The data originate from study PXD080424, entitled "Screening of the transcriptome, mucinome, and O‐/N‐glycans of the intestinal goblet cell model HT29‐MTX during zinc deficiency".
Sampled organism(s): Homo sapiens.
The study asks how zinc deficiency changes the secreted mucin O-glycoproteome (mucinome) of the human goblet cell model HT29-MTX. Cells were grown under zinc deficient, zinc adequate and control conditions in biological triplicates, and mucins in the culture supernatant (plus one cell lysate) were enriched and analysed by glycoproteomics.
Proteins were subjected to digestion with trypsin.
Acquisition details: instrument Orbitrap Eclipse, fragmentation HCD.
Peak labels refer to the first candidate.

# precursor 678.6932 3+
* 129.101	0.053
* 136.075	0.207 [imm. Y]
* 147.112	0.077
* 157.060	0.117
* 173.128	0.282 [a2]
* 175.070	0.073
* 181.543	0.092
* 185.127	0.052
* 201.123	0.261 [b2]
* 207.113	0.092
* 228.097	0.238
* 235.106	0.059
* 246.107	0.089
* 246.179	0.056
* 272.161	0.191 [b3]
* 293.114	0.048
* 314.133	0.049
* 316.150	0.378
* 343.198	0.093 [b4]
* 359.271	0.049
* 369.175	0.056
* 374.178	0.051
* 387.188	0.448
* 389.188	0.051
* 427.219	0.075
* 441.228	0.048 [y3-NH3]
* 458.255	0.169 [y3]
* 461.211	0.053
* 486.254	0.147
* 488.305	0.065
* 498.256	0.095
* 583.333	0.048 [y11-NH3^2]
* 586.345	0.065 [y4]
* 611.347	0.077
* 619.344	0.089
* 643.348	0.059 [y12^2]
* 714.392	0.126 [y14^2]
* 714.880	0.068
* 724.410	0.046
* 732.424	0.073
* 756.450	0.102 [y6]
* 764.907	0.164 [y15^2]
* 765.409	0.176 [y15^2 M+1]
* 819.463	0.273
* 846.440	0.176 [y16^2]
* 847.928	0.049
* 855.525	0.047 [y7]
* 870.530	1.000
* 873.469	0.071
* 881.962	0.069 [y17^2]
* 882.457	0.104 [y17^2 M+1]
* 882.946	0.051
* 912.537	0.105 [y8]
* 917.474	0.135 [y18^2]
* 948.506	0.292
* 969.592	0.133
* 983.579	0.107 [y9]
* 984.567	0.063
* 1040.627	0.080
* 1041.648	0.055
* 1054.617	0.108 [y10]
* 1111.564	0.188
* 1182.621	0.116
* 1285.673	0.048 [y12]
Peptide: SLAAYTAACQAAGVAVKPWR 0.99
Error: +3.0 ppm
Bond coverage: 13 of 19
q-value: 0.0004
Protein match: IgGFc-binding protein (FCGBP, Q9Y6R7)
Organism: Homo sapiens
Precursor neutral mass: 2033.058 Da
Order taken from the database: S1-L2, C9-Q10, A15-V16, P18-R20